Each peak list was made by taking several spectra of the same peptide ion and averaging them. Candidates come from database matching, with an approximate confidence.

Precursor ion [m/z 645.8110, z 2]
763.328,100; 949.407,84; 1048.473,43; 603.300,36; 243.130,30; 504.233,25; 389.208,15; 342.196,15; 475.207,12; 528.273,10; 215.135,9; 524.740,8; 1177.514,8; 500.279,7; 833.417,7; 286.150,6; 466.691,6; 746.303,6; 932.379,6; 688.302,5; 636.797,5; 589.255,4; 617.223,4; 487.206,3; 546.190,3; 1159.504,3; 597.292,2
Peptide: LEVWC(+57.02)VDGNAK (confidence 0.99)
Calculated mass: 1289.6074 Da
Residues the ladder does not order: G8-K11
Annotated peaks:
763.33 y7
949.41 y8
1048.47 y9
603.30 y6
243.13 b2
504.23 y5
389.21 y4
342.20 b3
475.21 y8^2
528.27 b4
215.14 a2
524.74 y9^2
1177.51 y10
500.28 a4
286.15 int. VW
466.69 y8-17^2
746.30 y7-17
932.38 y8-17
688.30 b5
636.80 p-18^2
589.26 y10^2
487.21 y5-17
1159.50 y10-18

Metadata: The sample originates from Zea mays. Fragmentation type: CID.